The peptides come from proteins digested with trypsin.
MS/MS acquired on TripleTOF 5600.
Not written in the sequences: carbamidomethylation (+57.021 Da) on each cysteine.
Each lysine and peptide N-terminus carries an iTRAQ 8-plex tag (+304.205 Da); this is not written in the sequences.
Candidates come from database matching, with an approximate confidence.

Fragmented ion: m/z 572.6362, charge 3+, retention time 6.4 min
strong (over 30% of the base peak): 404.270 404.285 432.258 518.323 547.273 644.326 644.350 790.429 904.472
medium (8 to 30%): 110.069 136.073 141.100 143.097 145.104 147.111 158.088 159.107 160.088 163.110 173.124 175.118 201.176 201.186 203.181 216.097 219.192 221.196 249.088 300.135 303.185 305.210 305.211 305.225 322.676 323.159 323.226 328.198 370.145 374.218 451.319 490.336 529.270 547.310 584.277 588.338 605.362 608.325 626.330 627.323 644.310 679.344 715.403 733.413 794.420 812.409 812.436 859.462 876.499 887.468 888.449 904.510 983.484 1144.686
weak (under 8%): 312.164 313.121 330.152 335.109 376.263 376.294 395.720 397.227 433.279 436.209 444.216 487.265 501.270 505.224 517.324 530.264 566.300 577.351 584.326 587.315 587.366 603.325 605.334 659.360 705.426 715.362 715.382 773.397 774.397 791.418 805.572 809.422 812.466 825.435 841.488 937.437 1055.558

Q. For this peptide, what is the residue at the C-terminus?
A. That is arginine (R).

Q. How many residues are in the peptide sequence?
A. The peptide is 14 residues long.

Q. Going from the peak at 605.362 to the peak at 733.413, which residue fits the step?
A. The distance between the peaks is 128.051, which fits the residue mass of glutamine (Q), 128.059.

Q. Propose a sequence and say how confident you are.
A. VNSQGNPAPN[Deamidated]SLGR
How sure: almost certain, 99%
Other possibilities: nothing close

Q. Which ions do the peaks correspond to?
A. 175.12 y1, 216.10 int(SQ), 305.21 cleaved tag, 322.68 y6^2+, 328.20 y3-NH3, 404.29 b1, 432.26 y4, 490.34 a2, 518.32 b2, 529.27 y5-H2O, 530.26 y5-NH3, 547.27 y5, 577.35 a3, 588.34 b3-NH3, 605.36 b3, 626.33 y6-H2O, 644.33 y6, 715.38 y7, 715.40 b4-H2O, 733.41 b4, 773.40 b5-NH3, 790.43 b5, 794.42 y8-H2O, 812.44 y8, 887.47 b6-NH3, 904.47 b6, 983.48 y10, 1055.56 b8-NH3

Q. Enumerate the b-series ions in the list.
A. b1, b2, b3, b4, b5 and b6.